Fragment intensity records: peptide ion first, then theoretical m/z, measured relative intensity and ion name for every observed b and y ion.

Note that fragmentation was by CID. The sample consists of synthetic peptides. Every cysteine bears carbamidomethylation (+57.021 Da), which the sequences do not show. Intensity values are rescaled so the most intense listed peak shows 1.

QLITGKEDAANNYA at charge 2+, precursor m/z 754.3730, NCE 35
(242.150,0.05) <b(2)>;
(253.118,0.04) <y(2)>;
(355.234,0.15) <b(3)>;
(367.161,0.04) <y(3)>;
(456.282,0.05) <b(4)>;
(478.756,0.02) <b(9)++>;
(481.204,0.08) <y(4)>;
(513.303,0.02) <b(5)>;
(552.241,0.08) <y(5)>;
(571.296,0.04) <b(11)++>;
(577.260,0.06) <y(11)++>;
(623.278,0.08) <y(6)>;
(628.318,0.28) <b(12)++>;
(633.802,0.06) <y(12)++>;
(641.398,0.04) <b(6)>;
(690.344,0.03) <y(13)++>;
(709.849,1.00) <b(13)++>;
(738.305,0.07) <y(7)>;
(770.441,0.03) <b(7)>;
(867.348,0.06) <y(8)>;
(885.468,0.08) <b(8)>;
(956.505,0.14) <b(9)>;
(995.443,0.03) <y(9)>;
(1027.542,0.19) <b(10)>;
(1052.464,0.18) <y(10)>;
(1141.585,0.09) <b(11)>;
(1153.512,0.31) <y(11)>;
(1255.628,0.05) <b(12)>;
(1266.596,0.16) <y(12)>

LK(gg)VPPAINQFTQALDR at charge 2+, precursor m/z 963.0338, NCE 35
(356.229,0.07) <b(2)>;
(403.230,0.01) <y(3)>;
(455.298,0.34) <b(3)>;
(474.267,0.01) <y(4)>;
(538.317,0.02) <b(9)++>;
(552.350,0.01) <b(4)>;
(602.326,0.02) <y(5)>;
(603.317,0.01) <y(10)++>;
(638.836,0.01) <y(11)++>;
(649.403,0.02) <b(5)>;
(687.362,0.03) <y(12)++>;
(703.373,0.05) <y(6)>;
(720.440,0.04) <b(6)>;
(735.889,1.00) <y(13)++>;
(785.423,0.17) <y(14)++>;
(833.524,0.08) <b(7)>;
(850.442,0.05) <y(7)>;
(875.978,0.03) <b(15)++>;
(906.492,0.15) <y(15)++>;
(947.567,0.05) <b(8)>;
(978.500,0.02) <y(8)>;
(1075.626,0.01) <b(9)>;
(1092.543,0.07) <y(9)>;
(1205.627,0.04) <y(10)>;
(1222.694,0.02) <b(10)>;
(1276.664,0.03) <y(11)>;
(1373.717,0.05) <y(12)>;
(1451.801,0.03) <b(12)>;
(1470.770,0.82) <y(13)>;
(1569.838,0.13) <y(14)>;
(1635.922,0.01) <b(14)>;
(1750.949,0.03) <b(15)>

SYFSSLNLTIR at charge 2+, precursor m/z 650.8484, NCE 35
(251.103,0.22) <b(2)>;
(288.203,0.19) <y(2)>;
(389.251,0.50) <y(3)>;
(398.171,0.20) <b(3)>;
(485.203,0.13) <b(4)>;
(502.335,0.22) <y(4)>;
(525.801,1.00) <y(9)++>;
(572.235,0.07) <b(5)>;
(607.332,0.03) <y(10)++>;
(616.378,0.60) <y(5)>;
(685.319,0.14) <b(6)>;
(729.462,0.40) <y(6)>;
(799.362,0.09) <b(7)>;
(816.494,0.45) <y(7)>;
(903.526,0.81) <y(8)>;
(912.446,0.27) <b(8)>;
(1013.494,0.15) <b(9)>;
(1050.594,0.68) <y(9)>;
(1126.578,0.06) <b(10)>

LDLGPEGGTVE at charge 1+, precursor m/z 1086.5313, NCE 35
(625.319,0.16) <b(6)>;
(682.341,0.08) <b(7)>;
(688.315,0.27) <y(7)>;
(739.362,0.11) <b(8)>;
(745.336,0.35) <y(8)>;
(840.410,0.35) <b(9)>;
(858.420,0.40) <y(9)>;
(939.478,1.00) <b(10)>;
(973.447,0.02) <y(10)>

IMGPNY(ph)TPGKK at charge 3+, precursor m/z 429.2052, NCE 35
(215.145,0.01) <y(4)++>;
(245.132,0.13) <b(2)>;
(302.153,0.02) <b(3)>;
(399.206,0.03) <b(4)>;
(492.731,0.07) <y(8)++>;
(513.249,0.03) <b(5)>;
(521.242,1.00) <y(9)++>;
(530.330,0.02) <y(5)>;
(586.762,0.25) <y(10)++>;
(756.279,0.02) <b(6)>;
(773.359,0.01) <y(6)>

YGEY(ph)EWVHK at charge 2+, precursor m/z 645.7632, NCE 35
(221.092,0.10) <b(2)>;
(284.172,0.24) <y(2)>;
(285.163,0.02) <y(4)++>;
(350.135,0.11) <b(3)>;
(383.240,0.17) <y(3)>;
(471.199,0.10) <y(6)++>;
(535.721,0.30) <y(7)++>;
(564.232,1.00) <y(8)++>;
(569.319,0.40) <y(4)>;
(572.710,0.15) <b(8)++>;
(593.164,0.25) <b(4)>;
(698.362,0.21) <y(5)>;
(722.207,0.18) <b(5)>;
(908.286,0.14) <b(6)>;
(941.392,0.54) <y(6)>;
(1007.355,0.32) <b(7)>;
(1070.434,0.15) <y(7)>;
(1127.456,0.20) <y(8)>;
(1144.414,0.38) <b(8)>

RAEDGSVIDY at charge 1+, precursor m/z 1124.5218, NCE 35
(357.188,0.02) <b(3)>;
(472.215,0.40) <b(4)>;
(715.337,0.02) <b(7)>;
(828.421,0.04) <b(8)>;
(943.448,1.00) <b(9)>

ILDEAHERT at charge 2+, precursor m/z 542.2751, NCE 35
(227.175,0.17) <b(2)>;
(276.167,0.23) <y(2)>;
(307.156,0.04) <y(5)++>;
(342.202,0.16) <b(3)>;
(371.678,0.12) <y(6)++>;
(405.209,0.39) <y(3)>;
(429.191,0.97) <y(7)++>;
(471.245,0.08) <b(4)>;
(482.746,0.68) <b(8)++>;
(485.733,0.86) <y(8)++>;
(542.282,0.03) <b(5)>;
(613.305,0.28) <y(5)>;
(679.341,0.16) <b(6)>;
(742.348,0.24) <y(6)>;
(808.384,0.09) <b(7)>;
(857.375,1.00) <y(7)>;
(970.459,0.09) <y(8)>

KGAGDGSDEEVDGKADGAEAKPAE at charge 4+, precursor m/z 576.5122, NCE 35
(215.108,0.01) <b(5)++>;
(258.145,0.01) <y(5)++>;
(314.182,0.03) <b(4)>;
(316.150,0.07) <y(3)>;
(322.666,0.06) <y(6)++>;
(344.648,0.02) <b(8)++>;
(358.185,0.05) <y(7)++>;
(386.695,0.03) <y(8)++>;
(409.170,0.12) <b(9)++>;
(429.209,0.04) <b(5)>;
(444.245,0.14) <y(4)>;
(473.691,0.52) <b(10)++>;
(479.727,0.07) <y(10)++>;
(486.231,0.02) <b(6)>;
(496.239,0.05) <y(15)+++>;
(511.222,0.01) <b(16)+++>;
(515.282,0.47) <y(5)>;
(530.229,0.04) <b(17)+++>;
(539.253,0.02) <y(16)+++>;
(553.908,0.13) <b(18)+++>;
(580.739,0.08) <b(12)++>;
(620.601,0.33) <b(20)+++>;
(629.799,1.00) <y(13)++>;
(644.325,0.35) <y(6)>;
(663.956,0.05) <y(20)+++>;
(673.297,0.03) <b(14)++>;
(679.333,0.49) <y(14)++>;
(688.290,0.14) <b(8)>;
(695.650,0.02) <b(22)+++>;
(708.815,0.04) <b(15)++>;
(715.362,0.02) <y(7)>;
(743.855,0.31) <y(15)++>;
(766.329,0.11) <b(16)++>;
(772.384,0.03) <y(8)>;
(794.840,0.40) <b(17)++>;
(808.376,0.03) <y(16)++>;
(817.332,0.17) <b(9)>;
(830.358,0.47) <b(18)++>;
(887.411,0.02) <y(9)>;
(894.880,0.14) <b(19)++>;
(930.398,0.10) <b(20)++>;
(946.375,0.47) <b(10)>;
(958.448,0.03) <y(10)>;
(1045.443,0.01) <b(11)>

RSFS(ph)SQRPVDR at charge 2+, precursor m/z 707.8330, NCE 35
(244.140,0.02) <b(2)>;
(290.146,0.04) <y(2)>;
(387.153,0.07) <b(6)++>;
(391.209,0.05) <b(3)>;
(486.267,0.15) <y(4)>;
(558.207,0.03) <b(4)>;
(563.264,0.05) <b(9)++>;
(620.777,0.30) <b(10)++>;
(629.782,0.16) <y(10)++>;
(642.368,0.31) <y(5)>;
(645.239,0.10) <b(5)>;
(770.427,0.04) <y(6)>;
(773.298,0.05) <b(6)>;
(929.399,0.08) <b(7)>;
(1024.457,0.09) <y(8)>;
(1026.452,0.02) <b(8)>;
(1125.520,0.15) <b(9)>;
(1240.547,1.00) <b(10)>;
(1258.558,0.04) <y(10)>

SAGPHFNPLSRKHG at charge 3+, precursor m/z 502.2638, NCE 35
(159.076,0.03) <b(2)>;
(213.098,0.21) <y(2)>;
(216.098,0.01) <b(3)>;
(292.667,0.01) <y(5)++>;
(356.164,0.03) <b(7)++>;
(397.735,0.07) <y(7)++>;
(404.690,0.10) <b(8)++>;
(450.210,1.00) <b(5)>;
(454.757,0.03) <y(8)++>;
(461.233,0.04) <b(9)++>;
(528.291,0.18) <y(9)++>;
(582.799,0.07) <b(11)++>;
(584.326,0.33) <y(5)>;
(597.278,0.19) <b(6)>;
(645.347,0.25) <y(11)++>;
(646.847,0.64) <b(12)++>;
(673.857,0.53) <y(12)++>;
(697.410,0.04) <y(6)>;
(709.376,0.06) <y(13)++>;
(711.321,0.18) <b(7)>;
(715.376,0.04) <b(13)++>;
(794.463,0.03) <y(7)>

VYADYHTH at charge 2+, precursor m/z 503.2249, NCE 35
(156.077,0.01) <y(1)>;
(257.124,0.02) <y(2)>;
(263.139,0.31) <b(2)>;
(279.127,0.01) <y(4)++>;
(334.176,0.07) <b(3)>;
(372.159,0.15) <y(6)++>;
(394.183,0.03) <y(3)>;
(425.690,0.03) <b(7)++>;
(449.203,0.06) <b(4)>;
(453.691,0.23) <y(7)++>;
(557.247,0.11) <y(4)>;
(612.266,0.02) <b(5)>;
(672.274,0.20) <y(5)>;
(743.311,1.00) <y(6)>;
(749.325,0.03) <b(6)>;
(850.373,0.03) <b(7)>;
(906.374,0.06) <y(7)>

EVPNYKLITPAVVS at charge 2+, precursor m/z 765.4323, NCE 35
(440.214,0.01) <b(4)>;
(472.277,0.27) <y(5)>;
(573.324,0.40) <y(6)>;
(603.277,0.04) <b(5)>;
(613.843,0.08) <b(11)++>;
(651.377,1.00) <y(12)++>;
(663.377,0.65) <b(12)++>;
(686.408,0.03) <y(7)>;
(712.911,0.43) <b(13)++>;
(731.372,0.02) <b(6)>;
(799.492,0.02) <y(8)>;
(844.456,0.03) <b(7)>;
(927.587,0.04) <y(9)>;
(957.540,0.38) <b(8)>;
(1058.588,0.34) <b(9)>;
(1090.651,0.01) <y(10)>;
(1226.678,0.02) <b(11)>;
(1301.746,0.04) <y(12)>;
(1325.746,0.09) <b(12)>